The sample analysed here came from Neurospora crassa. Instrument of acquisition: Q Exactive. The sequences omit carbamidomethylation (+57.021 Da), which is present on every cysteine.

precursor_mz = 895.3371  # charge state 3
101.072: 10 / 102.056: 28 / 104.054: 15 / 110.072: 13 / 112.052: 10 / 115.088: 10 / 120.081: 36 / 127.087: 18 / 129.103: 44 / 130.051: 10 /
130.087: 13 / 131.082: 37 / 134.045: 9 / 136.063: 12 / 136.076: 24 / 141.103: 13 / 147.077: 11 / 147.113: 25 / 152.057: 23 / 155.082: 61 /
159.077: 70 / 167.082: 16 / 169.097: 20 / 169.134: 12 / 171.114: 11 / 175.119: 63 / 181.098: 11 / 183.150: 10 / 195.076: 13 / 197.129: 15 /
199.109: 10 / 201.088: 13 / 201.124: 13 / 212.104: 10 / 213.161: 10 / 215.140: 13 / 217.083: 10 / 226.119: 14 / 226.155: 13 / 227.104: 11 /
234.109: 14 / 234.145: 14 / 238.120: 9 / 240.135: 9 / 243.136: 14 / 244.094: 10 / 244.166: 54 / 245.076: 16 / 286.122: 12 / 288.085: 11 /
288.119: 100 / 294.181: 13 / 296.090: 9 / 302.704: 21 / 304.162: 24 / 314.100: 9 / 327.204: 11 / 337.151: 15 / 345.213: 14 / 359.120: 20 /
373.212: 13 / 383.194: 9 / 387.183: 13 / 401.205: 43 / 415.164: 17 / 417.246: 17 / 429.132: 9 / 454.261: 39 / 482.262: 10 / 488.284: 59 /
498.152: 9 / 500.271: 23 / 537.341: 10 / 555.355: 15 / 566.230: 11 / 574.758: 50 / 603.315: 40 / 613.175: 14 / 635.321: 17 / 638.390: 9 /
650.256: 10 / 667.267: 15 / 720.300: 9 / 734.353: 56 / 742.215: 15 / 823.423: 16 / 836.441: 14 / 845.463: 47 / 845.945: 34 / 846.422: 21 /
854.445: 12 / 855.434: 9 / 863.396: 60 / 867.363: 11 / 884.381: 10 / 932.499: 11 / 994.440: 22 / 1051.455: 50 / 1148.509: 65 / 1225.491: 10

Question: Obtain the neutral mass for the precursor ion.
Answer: 2682.989 Da, the result of (m/z minus 1.00728) times 3.

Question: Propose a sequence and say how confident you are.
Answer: SAEIVVDS[Phospho]DES[Phospho]DEPGMEMDALER, very high, 99%

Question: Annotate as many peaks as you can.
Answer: 288.12 -> b3; 159.08 -> b2; 1148.51 -> y10; 175.12 -> y1; 863.40 -> y7; 488.28 -> y4; 734.35 -> y6; 574.76 -> y10++; 1051.46 -> y9; 401.21 -> b4; 603.32 -> y5; 131.08 -> a2; 102.06 -> immonium E; 304.16 -> y2; 500.27 -> b5; 994.44 -> y8; 415.16 -> int EPGM; 417.25 -> y3; 104.05 -> immonium M; 373.21 -> a4; 286.12 -> int PGM; 482.26 -> b5-H2O; 383.19 -> b4-H2O

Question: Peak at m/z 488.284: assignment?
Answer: m/z 488.284 is labelled y4, which refers to the last 4 residues (ALER), charge 1+.

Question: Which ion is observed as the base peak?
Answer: You are looking at b3 at m/z 288.119, which corresponds to the first 3 residues (SAE), charge 1+.

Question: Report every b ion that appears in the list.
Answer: b2, b3, b4 and b5.